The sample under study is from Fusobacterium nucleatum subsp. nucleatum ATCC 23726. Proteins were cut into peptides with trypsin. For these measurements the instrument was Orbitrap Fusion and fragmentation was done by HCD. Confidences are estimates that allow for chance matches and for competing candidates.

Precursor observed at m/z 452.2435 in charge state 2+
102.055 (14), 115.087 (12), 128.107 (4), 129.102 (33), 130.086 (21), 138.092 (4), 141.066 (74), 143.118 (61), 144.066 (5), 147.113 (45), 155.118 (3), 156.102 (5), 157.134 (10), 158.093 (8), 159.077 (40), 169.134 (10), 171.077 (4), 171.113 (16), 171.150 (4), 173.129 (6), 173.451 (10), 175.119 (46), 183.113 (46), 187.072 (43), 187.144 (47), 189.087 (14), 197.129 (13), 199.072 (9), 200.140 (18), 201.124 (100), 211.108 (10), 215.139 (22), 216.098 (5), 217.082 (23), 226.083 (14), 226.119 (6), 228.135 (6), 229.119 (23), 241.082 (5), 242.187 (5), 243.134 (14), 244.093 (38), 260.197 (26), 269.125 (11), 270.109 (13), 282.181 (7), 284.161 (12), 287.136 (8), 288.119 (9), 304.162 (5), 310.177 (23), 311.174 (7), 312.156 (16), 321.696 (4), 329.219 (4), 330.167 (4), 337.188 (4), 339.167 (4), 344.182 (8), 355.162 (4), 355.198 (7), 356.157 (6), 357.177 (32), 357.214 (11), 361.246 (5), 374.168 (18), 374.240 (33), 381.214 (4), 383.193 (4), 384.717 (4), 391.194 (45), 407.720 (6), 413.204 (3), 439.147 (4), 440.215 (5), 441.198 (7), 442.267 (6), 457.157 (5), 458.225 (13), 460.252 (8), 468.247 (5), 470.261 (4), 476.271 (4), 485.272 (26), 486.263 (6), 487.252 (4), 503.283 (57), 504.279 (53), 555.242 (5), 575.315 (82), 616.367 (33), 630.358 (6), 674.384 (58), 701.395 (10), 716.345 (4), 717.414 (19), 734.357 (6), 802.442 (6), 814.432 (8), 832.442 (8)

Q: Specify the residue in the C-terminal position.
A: Lysine (K)

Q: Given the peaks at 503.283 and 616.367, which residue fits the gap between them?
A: Difference 113.084, in line with leucine or isoleucine (L/I) (residue mass 113.084).

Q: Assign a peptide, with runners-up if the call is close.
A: ADTLENIK
Estimated confidence: secure

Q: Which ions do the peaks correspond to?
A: Imm-E at 102.055, y1-H2O+ at 129.102, y1-NH3+ at 130.086, y1+ at 147.113, a2+ at 159.077, b2+ at 187.072, y2-H2O+ at 242.187, y2+ at 260.197, b3-H2O+ at 270.109, b3+ at 288.119, int DTL-H2O at 312.156, int DTL at 330.167, int LEN-H2O at 339.167, int TLE at 344.182, int LEN at 357.177, y3-NH3+ at 357.214, y3+ at 374.240, b4-H2O+ at 383.193, y7-H2O++ at 407.720, int TLEN at 458.225, int LENI at 470.261, y4-H2O+ at 485.272, y4+ at 503.283, y5+ at 616.367, y6+ at 717.414, y7-H2O+ at 814.432, y7+ at 832.442
Probable co-eluting peptide: EVVAISER [z=2] - y1+ at 175.119, b2+ at 229.119, y2+ at 304.162, y3+ at 391.194, y4+ at 504.279, y5+ at 575.315, y6+ at 674.384